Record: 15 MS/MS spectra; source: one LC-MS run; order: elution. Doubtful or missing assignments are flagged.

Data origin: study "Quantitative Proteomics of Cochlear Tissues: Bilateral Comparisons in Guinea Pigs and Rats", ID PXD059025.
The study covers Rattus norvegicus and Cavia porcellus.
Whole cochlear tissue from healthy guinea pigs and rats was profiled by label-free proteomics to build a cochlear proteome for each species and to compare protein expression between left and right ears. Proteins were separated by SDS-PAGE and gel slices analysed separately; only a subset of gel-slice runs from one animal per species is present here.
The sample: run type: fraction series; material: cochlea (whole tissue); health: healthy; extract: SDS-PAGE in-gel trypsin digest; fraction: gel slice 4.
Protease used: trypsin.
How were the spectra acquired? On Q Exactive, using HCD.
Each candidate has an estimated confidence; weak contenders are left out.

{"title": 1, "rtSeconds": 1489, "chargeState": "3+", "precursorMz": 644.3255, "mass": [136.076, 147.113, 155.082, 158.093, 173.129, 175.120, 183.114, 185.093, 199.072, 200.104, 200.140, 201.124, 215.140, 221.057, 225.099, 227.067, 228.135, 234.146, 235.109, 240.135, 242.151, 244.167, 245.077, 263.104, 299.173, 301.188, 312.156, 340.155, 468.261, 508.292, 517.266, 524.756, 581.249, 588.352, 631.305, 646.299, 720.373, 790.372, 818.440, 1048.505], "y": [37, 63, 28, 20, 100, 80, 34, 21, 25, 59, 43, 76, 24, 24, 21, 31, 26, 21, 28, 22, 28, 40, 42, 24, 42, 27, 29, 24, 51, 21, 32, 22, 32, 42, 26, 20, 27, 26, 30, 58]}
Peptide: EDIQVAQVPSQHMPSHK [80%]
Peak identities: 147.11 y1; 227.07 b2-18; 245.08 b2; 299.17 QVA internal; 340.16 b3-18; 468.26 y4; 524.76 y9^2+; 581.25 PSQHM internal; 1048.51 y9

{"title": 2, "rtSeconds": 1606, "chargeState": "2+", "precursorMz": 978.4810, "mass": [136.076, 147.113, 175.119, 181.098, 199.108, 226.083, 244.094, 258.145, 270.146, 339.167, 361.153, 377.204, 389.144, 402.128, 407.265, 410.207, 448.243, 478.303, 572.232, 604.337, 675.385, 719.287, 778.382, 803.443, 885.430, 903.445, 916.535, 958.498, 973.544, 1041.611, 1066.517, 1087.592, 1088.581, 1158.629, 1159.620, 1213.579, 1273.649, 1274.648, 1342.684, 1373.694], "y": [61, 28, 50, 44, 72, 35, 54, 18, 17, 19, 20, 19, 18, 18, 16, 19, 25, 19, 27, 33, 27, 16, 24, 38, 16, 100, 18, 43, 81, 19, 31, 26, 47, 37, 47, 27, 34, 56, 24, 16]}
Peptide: ENYSSVDAN[+0.9840]GIQSQTLAR isolated at M+2 [55%] or ENYSSVDANGIQSQTLAR isolated at M+3 [35%]
The 1 Da shift has two readings: isotope or deamidation.
Taxon: Cavia porcellus
Peak identities for the first candidate: 136.08 imm Y; 175.12 y1; 226.08 b2-18; 244.09 b2; 389.14 b3-18; 675.39 y6; 803.44 y7; 916.54 y8; 973.54 y9; 1088.58 y10; 1159.62 y11; 1274.65 y12; 1373.69 y13

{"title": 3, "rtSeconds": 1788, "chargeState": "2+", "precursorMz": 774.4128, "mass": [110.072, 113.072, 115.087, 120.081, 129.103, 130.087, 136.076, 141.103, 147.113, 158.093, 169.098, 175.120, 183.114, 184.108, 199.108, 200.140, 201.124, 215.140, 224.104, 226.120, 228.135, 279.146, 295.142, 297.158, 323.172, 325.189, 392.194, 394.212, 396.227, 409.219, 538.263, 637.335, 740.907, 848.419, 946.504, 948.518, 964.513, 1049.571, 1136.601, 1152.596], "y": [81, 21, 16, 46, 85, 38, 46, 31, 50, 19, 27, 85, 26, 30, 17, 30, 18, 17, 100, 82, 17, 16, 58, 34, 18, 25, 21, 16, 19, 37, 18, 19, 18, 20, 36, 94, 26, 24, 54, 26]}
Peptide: none found

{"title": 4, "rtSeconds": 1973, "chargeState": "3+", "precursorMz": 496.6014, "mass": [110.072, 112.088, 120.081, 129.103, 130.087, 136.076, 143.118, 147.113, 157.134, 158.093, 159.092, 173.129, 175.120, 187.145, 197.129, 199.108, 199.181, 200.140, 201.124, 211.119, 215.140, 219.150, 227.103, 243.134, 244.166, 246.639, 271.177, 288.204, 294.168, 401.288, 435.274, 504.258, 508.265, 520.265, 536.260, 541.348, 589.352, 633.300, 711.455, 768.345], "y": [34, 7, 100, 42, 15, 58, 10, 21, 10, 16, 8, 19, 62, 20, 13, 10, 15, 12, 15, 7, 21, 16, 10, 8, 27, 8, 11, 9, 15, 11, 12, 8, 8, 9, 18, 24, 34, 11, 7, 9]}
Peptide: RHP[+15.9949]EYSIGMLLR [70%]
Peak identities: 110.07 imm H; 112.09 imm R-17; 136.08 imm Y; 158.09 y1-17; 175.12 y1; 271.18 y2-17; 288.20 y2; 294.17 b2; 401.29 y3; 508.27 a4; 536.26 b4; 589.35 y5; 768.35 b6-18

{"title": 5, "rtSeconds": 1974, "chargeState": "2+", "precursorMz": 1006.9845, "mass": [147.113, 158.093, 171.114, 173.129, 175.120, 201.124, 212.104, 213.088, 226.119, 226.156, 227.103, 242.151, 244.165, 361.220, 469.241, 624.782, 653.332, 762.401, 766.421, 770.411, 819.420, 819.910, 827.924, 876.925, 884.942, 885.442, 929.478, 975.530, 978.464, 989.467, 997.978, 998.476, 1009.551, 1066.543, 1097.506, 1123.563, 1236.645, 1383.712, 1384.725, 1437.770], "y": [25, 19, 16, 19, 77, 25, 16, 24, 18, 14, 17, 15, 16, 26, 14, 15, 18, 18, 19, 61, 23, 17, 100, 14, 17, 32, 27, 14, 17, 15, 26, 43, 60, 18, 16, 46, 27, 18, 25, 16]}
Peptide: ENN[+0.9840]DRFIGHYLYEVSR [90%] or EN[+0.9840]NDRFIGHYLYEVSR [5%]
Localization is not certain.
Taxon: Cavia porcellus | Order taken from the database: E1-N2, Y12-E13, V14-S15
Peak identities for the first candidate: 158.09 y1-17; 171.11 IG internal; 175.12 y1; 361.22 y3; 653.33 y5; 766.42 y6; 770.41 y12^2+; 819.42 y13-17^2+; 827.92 y13^2+; 876.93 y14-17^2+; 885.44 y14^2+; 929.48 y7; 997.98 precursor-18^2+; 998.48 precursor-17^2+; 1066.54 y8; 1123.56 y9; 1236.65 y10; 1383.71 y11; 1384.73 y11 isotope

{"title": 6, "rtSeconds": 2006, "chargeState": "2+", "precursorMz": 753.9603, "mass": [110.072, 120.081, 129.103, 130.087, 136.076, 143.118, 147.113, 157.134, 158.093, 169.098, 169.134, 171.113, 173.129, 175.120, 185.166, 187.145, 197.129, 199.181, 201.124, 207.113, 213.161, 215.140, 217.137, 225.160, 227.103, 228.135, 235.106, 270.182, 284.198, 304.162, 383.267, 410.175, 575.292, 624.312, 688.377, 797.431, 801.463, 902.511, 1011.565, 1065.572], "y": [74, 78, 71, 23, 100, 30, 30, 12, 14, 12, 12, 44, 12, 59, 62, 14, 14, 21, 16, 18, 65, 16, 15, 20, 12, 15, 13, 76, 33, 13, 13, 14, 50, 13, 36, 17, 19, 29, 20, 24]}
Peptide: GLVLITLSQH[+57.0215]LQK [70%]
Peak identities: 110.07 imm H; 129.10 y1-18; 130.09 y1-17; 143.12 a2; 147.11 y1; 171.11 b2; 270.18 b3; 383.27 b4; 797.43 y6; 1011.57 y8

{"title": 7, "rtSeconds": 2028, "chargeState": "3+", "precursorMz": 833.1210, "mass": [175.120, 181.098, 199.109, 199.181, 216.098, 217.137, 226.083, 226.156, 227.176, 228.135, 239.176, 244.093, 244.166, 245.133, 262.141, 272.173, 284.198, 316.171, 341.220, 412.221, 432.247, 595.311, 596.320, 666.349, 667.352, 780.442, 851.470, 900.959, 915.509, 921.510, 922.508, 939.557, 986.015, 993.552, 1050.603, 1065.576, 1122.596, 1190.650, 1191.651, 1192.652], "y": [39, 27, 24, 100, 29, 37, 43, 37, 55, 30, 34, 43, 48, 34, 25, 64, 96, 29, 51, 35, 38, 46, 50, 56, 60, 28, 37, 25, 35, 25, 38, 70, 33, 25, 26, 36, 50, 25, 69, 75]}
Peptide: unknown

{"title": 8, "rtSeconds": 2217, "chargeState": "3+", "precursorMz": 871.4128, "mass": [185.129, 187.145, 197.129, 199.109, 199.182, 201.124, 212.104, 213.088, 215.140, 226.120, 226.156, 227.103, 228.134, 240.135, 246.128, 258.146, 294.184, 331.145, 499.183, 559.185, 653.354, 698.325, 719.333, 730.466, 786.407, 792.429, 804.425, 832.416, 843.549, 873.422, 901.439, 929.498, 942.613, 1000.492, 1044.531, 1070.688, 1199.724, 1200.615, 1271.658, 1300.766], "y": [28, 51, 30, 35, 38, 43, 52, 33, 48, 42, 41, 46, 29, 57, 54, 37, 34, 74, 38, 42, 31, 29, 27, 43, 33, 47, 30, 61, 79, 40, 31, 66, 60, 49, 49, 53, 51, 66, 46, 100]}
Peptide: PAC[+57.0215]DDPETEAAALAGVDYLNQHVR [90%]
Taxon: Cavia porcellus | Order taken from the database: P1-D5, P6-L13, G15-V16, Y18-L19, N20-R24
Peak identities: 559.19 b5; 653.35 y5; 929.50 y7; 1044.53 y8; 1200.62 y10; 1271.66 y11

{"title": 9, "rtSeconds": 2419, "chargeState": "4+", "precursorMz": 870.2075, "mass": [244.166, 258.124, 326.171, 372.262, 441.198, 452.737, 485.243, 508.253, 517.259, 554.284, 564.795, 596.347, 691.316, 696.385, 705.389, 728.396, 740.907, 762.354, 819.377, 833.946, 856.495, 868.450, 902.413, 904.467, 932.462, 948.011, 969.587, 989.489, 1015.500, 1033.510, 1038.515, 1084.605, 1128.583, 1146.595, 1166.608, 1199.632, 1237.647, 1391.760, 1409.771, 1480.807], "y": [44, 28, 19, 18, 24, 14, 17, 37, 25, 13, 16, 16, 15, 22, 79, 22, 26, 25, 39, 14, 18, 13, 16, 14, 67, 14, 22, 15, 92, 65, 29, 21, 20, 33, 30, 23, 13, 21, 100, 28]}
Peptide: GPAAAAHDAGITIFSVGVAWAPLDDLKDM[+57.0215]ASKPK [20%] or GPAAAAHDAGITIFSVGVAWAPLDDLKD[+57.0215]MASKPK [5%] or GPAAAAHDAGITIFSVGVAWAPLD[+57.0215]DLKDMASKPK [5%] or GPAAAAHDAGITIFSVGVAWAPLDD[+57.0215]LKDMASKPK [5%]
Localization is not certain.
Peak identities for the first candidate: 244.17 y2; 258.12 AW internal; 326.17 PLD internal; 372.26 y3; 441.20 PLDD internal; 508.25 b12-18^2+; 517.26 b12^2+; 554.28 PLDDL internal; 564.80 b13-18^2+; 691.32 b8; 762.35 b9; 819.38 b10; 904.47 a11; 932.46 b11; 1015.50 b12-18; 1033.51 b12; 1128.58 b13-18; 1146.60 b13; 1166.61 y21^2+

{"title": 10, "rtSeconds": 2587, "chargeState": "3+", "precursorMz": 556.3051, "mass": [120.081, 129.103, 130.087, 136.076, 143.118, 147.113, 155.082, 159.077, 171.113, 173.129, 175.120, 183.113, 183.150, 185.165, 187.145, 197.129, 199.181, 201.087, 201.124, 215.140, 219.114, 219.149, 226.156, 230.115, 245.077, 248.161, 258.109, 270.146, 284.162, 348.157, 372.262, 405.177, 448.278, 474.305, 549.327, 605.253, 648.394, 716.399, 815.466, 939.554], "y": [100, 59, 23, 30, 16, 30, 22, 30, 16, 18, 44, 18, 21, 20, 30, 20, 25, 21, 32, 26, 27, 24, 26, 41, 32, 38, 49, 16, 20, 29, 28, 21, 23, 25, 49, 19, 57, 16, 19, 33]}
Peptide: [+57.0215]-AEFAEISTIVTSLTK [50%] or AE[+57.0215]FAEISTIVTSLTK [15%] or AEFAE[+57.0215]ISTIVTSLTK [5%]
Localization is not certain.
Peak identities for the first candidate: 120.08 imm F; 129.10 y1-18; 130.09 y1-17; 147.11 y1; 230.12 a2; 248.16 y2; 258.11 b2; 348.16 EFA internal; 405.18 b3; 448.28 y4; 549.33 y5; 605.25 b5; 648.39 y6

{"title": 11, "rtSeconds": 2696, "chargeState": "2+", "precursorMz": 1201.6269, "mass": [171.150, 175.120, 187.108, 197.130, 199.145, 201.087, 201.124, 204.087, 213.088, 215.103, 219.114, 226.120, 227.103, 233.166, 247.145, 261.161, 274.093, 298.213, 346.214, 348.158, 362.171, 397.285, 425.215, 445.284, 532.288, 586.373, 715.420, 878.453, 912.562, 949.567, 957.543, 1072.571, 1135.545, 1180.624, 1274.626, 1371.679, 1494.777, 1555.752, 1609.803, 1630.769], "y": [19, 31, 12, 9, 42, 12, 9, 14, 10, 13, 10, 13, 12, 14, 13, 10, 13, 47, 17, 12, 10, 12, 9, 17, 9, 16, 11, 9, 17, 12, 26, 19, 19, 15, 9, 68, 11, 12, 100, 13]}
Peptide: VVVVFIDGW[+15.9949]PSDDIEEAGIVAR [70%]
Peak identities: 171.15 a2; 175.12 y1; 199.15 b2; 201.09 EA internal; 233.17 FI-28 internal; 247.15 VF internal; 261.16 FI internal; 298.21 b3; 346.21 VVF internal; 397.29 b4; 445.28 VVVF internal; 586.37 y6; 715.42 y7; 957.54 y9; 1072.57 y10; 1274.63 y12; 1371.68 y13; 1555.75 y14-18; 1630.77 y15

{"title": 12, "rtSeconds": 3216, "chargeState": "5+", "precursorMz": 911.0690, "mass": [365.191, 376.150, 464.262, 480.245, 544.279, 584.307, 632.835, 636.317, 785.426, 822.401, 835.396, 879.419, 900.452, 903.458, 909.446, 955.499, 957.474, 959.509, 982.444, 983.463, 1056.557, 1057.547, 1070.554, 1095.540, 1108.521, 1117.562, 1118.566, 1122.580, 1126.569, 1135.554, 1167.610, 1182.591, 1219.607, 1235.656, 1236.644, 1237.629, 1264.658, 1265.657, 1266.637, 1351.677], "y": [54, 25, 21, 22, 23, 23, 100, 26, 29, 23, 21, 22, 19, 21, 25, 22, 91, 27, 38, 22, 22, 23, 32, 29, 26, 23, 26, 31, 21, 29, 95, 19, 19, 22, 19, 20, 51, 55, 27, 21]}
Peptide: INHVGDWGTQFGMLIAHLQDKFPDYLTVSPPIGDLQSFYK isolated at M+3 [85%]
Taxon: Cavia porcellus | Order taken from the database: I1-H3, G5-D6, T9-Q10, F11-D20, K21-V28, L35-Q36, S37-K40
Peak identities: 365.19 b3; 376.15 PDY internal; 464.26 b4; 480.25 PPIGD internal; 544.28 y4; 584.31 y10^2+; 632.84 y11^2+; 636.32 b6; 785.43 y6; 822.40 b7; 879.42 b8; 900.45 y7; 957.47 y8; 1070.55 y9; 1095.54 b29^3+; 1108.52 b10; 1117.56 b20^2+; 1167.61 y10; 1264.66 y11; 1265.66 y11 isotope; 1351.68 y12

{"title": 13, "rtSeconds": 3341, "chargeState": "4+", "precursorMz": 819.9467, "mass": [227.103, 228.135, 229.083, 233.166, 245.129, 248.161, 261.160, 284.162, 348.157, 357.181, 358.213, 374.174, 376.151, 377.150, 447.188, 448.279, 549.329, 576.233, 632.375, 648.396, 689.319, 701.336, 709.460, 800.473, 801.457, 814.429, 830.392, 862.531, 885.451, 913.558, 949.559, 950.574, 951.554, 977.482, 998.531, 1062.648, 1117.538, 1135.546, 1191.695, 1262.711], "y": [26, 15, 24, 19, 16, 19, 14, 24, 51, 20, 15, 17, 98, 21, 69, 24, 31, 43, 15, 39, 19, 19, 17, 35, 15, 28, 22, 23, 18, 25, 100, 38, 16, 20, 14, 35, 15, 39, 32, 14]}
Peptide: LAASATNSNIFISPVSISTALAM[+15.9949]LALGSSGHTR isolated at M+2 [45%] or LAASATNSNIFISP[+15.9949]VSISTALAMLALGSSGHTR isolated at M+2 [10%]
Localization is not certain.
Peak identities for the first candidate: 701.34 y7; 814.43 y8; 830.39 b9; 885.45 y9; 998.53 y10

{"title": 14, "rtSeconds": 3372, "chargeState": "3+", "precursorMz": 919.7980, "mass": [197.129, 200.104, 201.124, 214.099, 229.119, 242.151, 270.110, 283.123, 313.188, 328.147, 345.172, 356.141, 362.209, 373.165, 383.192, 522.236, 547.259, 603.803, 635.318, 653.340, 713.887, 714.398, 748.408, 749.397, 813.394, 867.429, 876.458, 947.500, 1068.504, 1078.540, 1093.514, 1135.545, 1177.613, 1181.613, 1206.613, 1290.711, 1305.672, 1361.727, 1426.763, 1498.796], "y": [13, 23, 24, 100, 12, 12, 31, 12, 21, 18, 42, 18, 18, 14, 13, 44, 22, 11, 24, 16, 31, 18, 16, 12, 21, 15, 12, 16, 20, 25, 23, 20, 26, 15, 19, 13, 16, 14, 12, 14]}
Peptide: WWPGDLGC[+57.0215]LATHAIVMAQLIC[+57.0215]SGAK isolated at M+2 [99%]
Taxon: Cavia porcellus | Order taken from the database: P3-T11, S22-K25
Peak identities: 201.12 y2-17; 270.11 PGD internal; 313.19 AQL internal; 345.17 a2; 362.21 y4; 373.17 b2; 383.19 PGDL internal; 522.24 y5; 635.32 y6; 748.41 y7; 876.46 y8; 947.50 y9; 1078.54 y10; 1177.61 y11; 1290.71 y12; 1361.73 y13; 1498.80 y14

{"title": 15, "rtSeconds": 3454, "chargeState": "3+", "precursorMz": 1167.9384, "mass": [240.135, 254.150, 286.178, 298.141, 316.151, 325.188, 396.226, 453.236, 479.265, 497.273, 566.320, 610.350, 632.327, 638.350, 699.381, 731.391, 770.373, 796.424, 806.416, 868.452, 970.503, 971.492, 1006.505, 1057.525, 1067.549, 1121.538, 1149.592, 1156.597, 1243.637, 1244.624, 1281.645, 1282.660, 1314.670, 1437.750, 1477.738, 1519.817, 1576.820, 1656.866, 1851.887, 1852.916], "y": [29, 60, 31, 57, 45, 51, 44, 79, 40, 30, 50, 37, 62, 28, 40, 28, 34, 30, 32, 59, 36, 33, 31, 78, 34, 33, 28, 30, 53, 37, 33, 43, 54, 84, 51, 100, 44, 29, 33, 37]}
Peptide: LDSLTTGFGFPVGAATLADEVGVDVAQHVAEDLGK isolated at M+2 [60%]
Peak identities: 254.15 PVG internal; 286.18 ATL internal; 298.14 b3-18; 316.15 b3; 325.19 PVGA internal; 396.23 PVGAA internal; 497.27 PVGAAT internal; 632.33 y6; 731.39 y7; 868.45 y8; 1067.55 y10; 1149.59 y11-17; 1281.65 y12; 1437.75 y14; 1851.89 y18